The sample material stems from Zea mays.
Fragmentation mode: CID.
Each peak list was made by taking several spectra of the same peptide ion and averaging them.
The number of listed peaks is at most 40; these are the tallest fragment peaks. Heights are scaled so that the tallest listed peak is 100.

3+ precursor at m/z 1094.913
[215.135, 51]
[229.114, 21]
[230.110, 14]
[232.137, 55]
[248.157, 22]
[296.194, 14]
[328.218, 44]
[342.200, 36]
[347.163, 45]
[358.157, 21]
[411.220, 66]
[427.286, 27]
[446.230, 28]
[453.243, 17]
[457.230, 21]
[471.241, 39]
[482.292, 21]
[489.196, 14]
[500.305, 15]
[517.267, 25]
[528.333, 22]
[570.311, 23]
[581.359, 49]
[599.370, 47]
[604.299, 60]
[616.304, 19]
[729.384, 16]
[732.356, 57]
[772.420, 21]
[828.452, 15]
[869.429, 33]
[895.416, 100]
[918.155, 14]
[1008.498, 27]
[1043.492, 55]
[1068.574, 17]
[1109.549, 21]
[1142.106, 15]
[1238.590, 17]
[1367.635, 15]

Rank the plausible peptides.
1) TLLVTAPGLGQYISGAILFEETLYQSAVDGR, almost certain

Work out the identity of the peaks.
215.135: b2; 232.137: y2; 328.218: b3; 347.163: y3; 427.286: b4; 446.230: y4; 453.243: PGLGQ internal; 517.267: y5; 528.333: b5; 581.359: b6-H2O; 599.370: b6; 604.299: y6; 616.304: PGLGQY internal; 732.356: y7; 895.416: y8; 1008.498: y9; 1109.549: y10; 1238.590: y11; 1367.635: y12

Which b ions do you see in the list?
b2, b3, b4, b5 and b6.